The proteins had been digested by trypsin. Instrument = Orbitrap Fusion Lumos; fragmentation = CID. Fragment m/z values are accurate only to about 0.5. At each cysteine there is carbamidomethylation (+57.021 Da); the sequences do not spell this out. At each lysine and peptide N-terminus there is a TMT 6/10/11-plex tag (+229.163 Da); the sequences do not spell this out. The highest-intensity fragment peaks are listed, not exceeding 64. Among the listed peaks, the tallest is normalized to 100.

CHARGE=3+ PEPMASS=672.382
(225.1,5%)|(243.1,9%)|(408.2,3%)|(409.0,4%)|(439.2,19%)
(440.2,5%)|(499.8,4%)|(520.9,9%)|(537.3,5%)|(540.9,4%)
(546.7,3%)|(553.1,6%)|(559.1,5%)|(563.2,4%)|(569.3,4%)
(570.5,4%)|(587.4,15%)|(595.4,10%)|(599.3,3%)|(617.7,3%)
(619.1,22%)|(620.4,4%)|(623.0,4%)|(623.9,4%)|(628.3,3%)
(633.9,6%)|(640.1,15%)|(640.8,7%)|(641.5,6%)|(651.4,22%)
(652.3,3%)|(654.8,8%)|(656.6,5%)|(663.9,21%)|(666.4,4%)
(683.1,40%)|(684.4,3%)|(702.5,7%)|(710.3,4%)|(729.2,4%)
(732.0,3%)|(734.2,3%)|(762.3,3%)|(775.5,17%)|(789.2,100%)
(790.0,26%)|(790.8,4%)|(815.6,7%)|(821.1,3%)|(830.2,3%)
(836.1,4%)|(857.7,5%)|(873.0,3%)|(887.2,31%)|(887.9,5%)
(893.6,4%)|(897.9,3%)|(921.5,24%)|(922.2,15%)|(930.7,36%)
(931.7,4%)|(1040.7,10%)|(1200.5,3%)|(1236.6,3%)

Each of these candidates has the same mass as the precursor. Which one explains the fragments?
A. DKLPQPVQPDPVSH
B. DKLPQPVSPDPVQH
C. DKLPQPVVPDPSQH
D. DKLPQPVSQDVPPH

Option A, DKLPQPVQPDPVSH. How many b and y ions match? 17 for A, 12 for B, 11 for C and 12 for D.

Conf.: high, 99%
Annotation:
243.1: y2
439.2: y4
440.2: y4 isotope
520.9: b5^2
619.1: b7^2
651.4: y6
652.3: y6 isotope
683.1: b8^2
702.5: b2
789.2: b10^2
815.6: b3
836.1: y13^2
887.2: b12^2
921.5: b13-H2O^2
930.7: b13^2
1040.7: b5
1200.5: y11